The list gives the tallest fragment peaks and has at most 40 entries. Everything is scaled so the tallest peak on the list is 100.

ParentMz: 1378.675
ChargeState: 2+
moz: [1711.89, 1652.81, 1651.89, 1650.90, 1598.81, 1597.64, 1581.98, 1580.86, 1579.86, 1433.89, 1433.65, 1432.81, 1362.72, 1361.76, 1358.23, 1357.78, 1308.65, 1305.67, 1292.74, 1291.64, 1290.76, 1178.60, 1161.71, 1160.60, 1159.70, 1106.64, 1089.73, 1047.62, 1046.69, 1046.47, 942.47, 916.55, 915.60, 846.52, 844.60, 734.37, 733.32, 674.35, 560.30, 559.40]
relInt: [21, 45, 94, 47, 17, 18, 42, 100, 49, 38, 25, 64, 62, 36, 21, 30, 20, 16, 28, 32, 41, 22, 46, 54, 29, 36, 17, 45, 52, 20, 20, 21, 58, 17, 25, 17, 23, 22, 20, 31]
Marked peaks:
559.40,y5
674.35,y6
844.60,y8
915.60,y9
1046.69,y10
1159.70,y11
1290.76,y12
1361.76,y13
1432.81,y14
1579.86,y15
1650.90,y16
733.32,b7
1106.64,b10
1160.60,b11-17
916.55,y9 isotope
1161.71,b11-17 isotope
1291.64,y12 isotope
1433.65,y14 isotope
Best match: FPDSTANPYLAFAAMLMAGIDGIQNK 90%
PTMs: none
Theoretical neutral mass: 2755.3350 Da
Bonds covered: 12 of 25
Residues the ladder does not order: F1-N7, P8-L10, G19-I20, G22-K26

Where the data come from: Protein digestion was performed with trypsin. Mass spectrometer: LTQ Orbitrap Elite. Low-resolution MS/MS; allow 0.5 m/z on fragment masses.